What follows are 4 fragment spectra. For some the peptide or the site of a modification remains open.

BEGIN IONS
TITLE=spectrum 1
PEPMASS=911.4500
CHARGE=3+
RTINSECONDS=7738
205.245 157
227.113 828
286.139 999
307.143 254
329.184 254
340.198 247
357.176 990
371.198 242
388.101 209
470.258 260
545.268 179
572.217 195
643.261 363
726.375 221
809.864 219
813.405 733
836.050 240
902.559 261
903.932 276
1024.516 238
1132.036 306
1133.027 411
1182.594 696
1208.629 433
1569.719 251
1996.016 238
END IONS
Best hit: VADALTN[Deamidated]AVAHVDDMPNALSALSDLHA - medium, 65%; else VADALTNAVAHVDDMPNALSALSDLHA isolated at M+1 - very low, 25%
Deamidation and a 13C precursor both add about 1 Da.
Protein match: Hemoglobin subunit alpha (HBA1, P69905)
Position in protein: 63-89
Taxon: Homo sapiens
Fragment matches (top candidate):
286.139  b3
357.176  b4
227.113  y2
813.405  y8
1208.629  y12
1132.036  y22++
470.258  b5
329.184  a4
1569.719  y15
340.198  y3
726.375  y7

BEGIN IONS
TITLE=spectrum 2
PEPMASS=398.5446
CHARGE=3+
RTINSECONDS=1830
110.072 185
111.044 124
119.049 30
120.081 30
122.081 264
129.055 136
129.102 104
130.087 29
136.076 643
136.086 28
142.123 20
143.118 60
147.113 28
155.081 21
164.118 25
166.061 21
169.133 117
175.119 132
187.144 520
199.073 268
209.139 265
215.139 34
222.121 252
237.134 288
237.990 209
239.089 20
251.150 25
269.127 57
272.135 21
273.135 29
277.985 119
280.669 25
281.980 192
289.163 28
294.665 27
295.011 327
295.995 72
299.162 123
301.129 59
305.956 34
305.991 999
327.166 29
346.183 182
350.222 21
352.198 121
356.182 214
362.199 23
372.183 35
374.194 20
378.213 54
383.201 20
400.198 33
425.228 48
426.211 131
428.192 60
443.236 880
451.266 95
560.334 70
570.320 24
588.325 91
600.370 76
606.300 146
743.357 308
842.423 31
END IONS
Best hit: TIHVHYPGNR - high, 99%
Elemental formula: C53H80N18O14
Intensity explained: 56%
Protein match: E3 ubiquitin-protein ligase HUWE1 (HUWE1, Q7Z6Z7)
Position in protein: 2560-2569
Taxon: Homo sapiens
Order not fixed by the main ion series: T1-I2
Fragment matches:
443.236  y4
136.076  immonium Y
187.144  a2
743.357  y6
237.134  int(HV)
209.139  int(HV-CO)
222.121  y4++
110.072  immonium H
346.183  y3
606.300  y5
175.119  y1
426.211  y4-NH3
352.198  b3
451.266  b4
588.325  b5
560.334  a5
301.129  int(HY)
269.127  int(PGN)
425.228  y4-H2O
372.183  y6++
215.139  b2
400.198  int(VHY)
842.423  y7
327.166  y8+++
273.135  int(HY-CO)
289.163  y2
294.665  b5++
251.150  int(IH)
570.320  b5-H2O
155.081  int(PG)
272.135  y2-NH3
374.194  int(HVH)

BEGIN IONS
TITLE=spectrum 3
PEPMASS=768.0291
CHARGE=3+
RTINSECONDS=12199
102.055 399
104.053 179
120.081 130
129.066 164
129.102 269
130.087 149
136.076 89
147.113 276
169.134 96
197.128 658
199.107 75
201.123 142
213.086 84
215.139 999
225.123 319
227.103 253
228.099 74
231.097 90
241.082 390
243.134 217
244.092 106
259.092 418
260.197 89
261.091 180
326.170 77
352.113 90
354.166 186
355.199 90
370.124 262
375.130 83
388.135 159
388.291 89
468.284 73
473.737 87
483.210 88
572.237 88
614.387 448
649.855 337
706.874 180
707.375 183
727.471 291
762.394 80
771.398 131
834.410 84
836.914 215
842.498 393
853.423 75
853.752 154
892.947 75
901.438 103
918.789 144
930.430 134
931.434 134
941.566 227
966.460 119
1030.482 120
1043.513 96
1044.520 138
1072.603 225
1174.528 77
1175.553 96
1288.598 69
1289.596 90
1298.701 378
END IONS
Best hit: EIEEEMENPEMVDLPEKLK - high, 99%
Elemental formula: C98H160N22O37S2
Intensity explained: 74%
Protein match: Metastasis-associated protein MTA1 (MTA1, Q13330)
Position in protein: 82-100
Taxon: Homo sapiens
Order not fixed by the main ion series: E1-I2, P9-E10, P15-E16
Fragment matches:
215.139  a2
614.387  y5
259.092  int(EE)
102.055  a1
842.498  y7
241.082  int(EE-H2O)
1298.701  y11
649.855  y11++
225.123  b2-H2O
727.471  y6
147.113  y1
129.102  y1-H2O
370.124  int(EEE-H2O)
227.103  int(PE)
941.566  y8
1072.603  y9
243.134  b2
836.914  y14++
354.166  b3-H2O
707.375  y12++ isotope
261.091  int(EM)
706.874  y12++
104.053  immonium M
388.135  int(EEE)
130.087  y1-NH3
771.398  y13++
1030.482  y17++
244.092  int(EN)
901.438  y15++
231.097  int(EE-CO)
355.199  int(PEK)
260.197  y2
388.291  y3
572.237  int(PEMVD)
483.210  b4-H2O
762.394  y13-H2O++
326.170  int(DLP)
199.107  int(PE-CO)
468.284  int(LPEK)

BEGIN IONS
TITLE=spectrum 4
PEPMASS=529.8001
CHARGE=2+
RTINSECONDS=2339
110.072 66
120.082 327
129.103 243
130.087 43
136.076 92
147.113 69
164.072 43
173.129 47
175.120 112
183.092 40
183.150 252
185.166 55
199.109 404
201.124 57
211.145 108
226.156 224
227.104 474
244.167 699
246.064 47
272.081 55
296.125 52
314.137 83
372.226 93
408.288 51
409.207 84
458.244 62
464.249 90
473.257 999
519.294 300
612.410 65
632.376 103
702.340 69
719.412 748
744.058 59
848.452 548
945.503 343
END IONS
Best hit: LPESIFGAPK - high, 99%
Elemental formula: C50H79N11O14
Intensity explained: 89%
Protein match: Splicing factor 3B subunit 3 (SF3B3, Q15393)
Position in protein: 847-856
Taxon: Homo sapiens
Order not fixed by the main ion series: G7-A8
Fragment matches:
473.257  y9++
719.412  y7
244.167  y2
848.452  y8
227.104  int(PE)
199.109  int(PE-CO)
945.503  y9
120.082  immonium F
519.294  y5
183.150  a2
129.103  y1-H2O
226.156  y2-H2O
211.145  b2
632.376  y6
372.226  y4
464.249  y9-H2O++
409.207  b4-H2O
314.137  int(PES)
147.113  y1
201.124  int(SI)
296.125  int(PES-H2O)
173.129  int(SI-CO)
130.087  y1-NH3

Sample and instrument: Organism(s): Homo sapiens. Precursors were fragmented using HCD.